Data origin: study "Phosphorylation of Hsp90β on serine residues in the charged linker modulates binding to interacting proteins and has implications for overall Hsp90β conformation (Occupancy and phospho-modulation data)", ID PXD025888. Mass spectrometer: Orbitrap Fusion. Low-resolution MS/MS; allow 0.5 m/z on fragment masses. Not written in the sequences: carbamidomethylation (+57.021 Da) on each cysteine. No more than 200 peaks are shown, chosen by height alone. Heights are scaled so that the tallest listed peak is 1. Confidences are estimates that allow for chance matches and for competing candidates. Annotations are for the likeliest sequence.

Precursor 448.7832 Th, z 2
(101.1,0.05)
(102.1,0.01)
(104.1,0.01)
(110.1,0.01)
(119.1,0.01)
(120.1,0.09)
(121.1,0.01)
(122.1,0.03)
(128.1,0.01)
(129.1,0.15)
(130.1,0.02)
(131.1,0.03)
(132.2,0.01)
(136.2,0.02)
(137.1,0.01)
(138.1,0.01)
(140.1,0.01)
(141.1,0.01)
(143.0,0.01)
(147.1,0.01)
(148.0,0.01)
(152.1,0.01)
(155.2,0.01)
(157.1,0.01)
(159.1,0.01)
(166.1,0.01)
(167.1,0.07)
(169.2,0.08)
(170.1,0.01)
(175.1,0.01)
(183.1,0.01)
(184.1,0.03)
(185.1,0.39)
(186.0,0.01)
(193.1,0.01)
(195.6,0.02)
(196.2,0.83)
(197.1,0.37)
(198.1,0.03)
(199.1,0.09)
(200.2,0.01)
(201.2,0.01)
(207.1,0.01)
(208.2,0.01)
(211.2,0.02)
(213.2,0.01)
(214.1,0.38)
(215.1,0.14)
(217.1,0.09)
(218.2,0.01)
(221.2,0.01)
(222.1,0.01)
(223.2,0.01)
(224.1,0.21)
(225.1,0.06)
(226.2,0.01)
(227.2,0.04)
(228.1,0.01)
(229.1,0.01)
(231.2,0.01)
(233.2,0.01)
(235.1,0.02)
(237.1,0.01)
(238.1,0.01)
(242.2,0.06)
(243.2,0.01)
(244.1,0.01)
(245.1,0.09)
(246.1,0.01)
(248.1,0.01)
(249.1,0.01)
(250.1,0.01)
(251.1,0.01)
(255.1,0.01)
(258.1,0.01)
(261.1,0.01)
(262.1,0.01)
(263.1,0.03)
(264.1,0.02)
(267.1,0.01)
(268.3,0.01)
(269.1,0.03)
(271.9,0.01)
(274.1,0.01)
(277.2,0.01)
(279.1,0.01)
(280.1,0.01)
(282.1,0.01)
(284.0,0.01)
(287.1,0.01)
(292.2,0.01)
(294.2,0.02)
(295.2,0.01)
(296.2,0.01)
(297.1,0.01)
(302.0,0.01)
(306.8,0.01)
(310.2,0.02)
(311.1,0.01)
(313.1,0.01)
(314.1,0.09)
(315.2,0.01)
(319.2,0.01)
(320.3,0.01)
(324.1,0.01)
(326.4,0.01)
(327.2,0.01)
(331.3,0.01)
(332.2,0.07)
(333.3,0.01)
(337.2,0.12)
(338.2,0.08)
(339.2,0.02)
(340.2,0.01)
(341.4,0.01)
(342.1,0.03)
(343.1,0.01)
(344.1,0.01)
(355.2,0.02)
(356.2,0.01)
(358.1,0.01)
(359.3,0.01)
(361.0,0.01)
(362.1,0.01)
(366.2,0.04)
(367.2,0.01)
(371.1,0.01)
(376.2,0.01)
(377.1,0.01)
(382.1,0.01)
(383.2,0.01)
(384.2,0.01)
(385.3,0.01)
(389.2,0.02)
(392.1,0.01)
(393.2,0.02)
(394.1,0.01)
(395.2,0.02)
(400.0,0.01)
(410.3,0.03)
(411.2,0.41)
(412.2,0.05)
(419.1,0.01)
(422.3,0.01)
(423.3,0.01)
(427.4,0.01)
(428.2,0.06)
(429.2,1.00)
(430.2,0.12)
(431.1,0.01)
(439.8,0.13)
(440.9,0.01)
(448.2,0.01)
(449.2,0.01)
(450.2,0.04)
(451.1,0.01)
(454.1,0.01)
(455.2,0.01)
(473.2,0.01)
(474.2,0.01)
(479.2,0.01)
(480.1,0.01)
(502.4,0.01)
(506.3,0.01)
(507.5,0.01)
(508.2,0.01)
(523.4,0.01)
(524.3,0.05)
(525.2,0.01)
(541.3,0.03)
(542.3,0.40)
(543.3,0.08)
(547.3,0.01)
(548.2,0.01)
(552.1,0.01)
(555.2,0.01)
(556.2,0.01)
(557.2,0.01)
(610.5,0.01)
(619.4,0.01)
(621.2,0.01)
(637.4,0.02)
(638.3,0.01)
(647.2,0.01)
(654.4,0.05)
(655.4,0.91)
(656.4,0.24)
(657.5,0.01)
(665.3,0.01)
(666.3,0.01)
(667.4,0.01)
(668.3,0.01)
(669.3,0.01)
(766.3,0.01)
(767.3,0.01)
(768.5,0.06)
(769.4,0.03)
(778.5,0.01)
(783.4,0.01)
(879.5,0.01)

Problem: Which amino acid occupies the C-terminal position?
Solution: Residue: arginine (R).

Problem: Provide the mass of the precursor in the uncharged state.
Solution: First m/z − 1.00728, then × 2: 895.552 Da.

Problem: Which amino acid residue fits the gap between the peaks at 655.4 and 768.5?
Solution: Between the peaks lies a gap of 113.1, matching leucine or isoleucine (L/I), for which the residue mass is 113.1.

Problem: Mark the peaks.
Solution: 185.1 [y1 +R[Label:13C(6)15N(4)]], 332.2 [y2 +F], 429.2 [y3 +P], 542.3 [y4 +L], 655.4 [y5 +L], 768.5 [y6 +I], 242.2 [b2 +QI], 355.2 [b3 +L], 167.1 [y1-H2O], 314.1 [y2-H2O], 411.2 [y3-H2O], 524.3 [y4-H2O], 224.1 [b2-H2O], 337.2 [b3-H2O], 101.1 [a1], 214.1 [a2], 439.8 [precursor-H2O²⁺], 120.1 [Imm-F], 356.2 [b3 13C], 430.2 [y3 13C], 525.2 [y4-H2O 13C], 543.3 [y4 13C], 656.4 [y5 13C], 769.4 [y6 13C]

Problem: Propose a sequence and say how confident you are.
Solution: QILLPFR[Label:13C(6)15N(4)] [99%]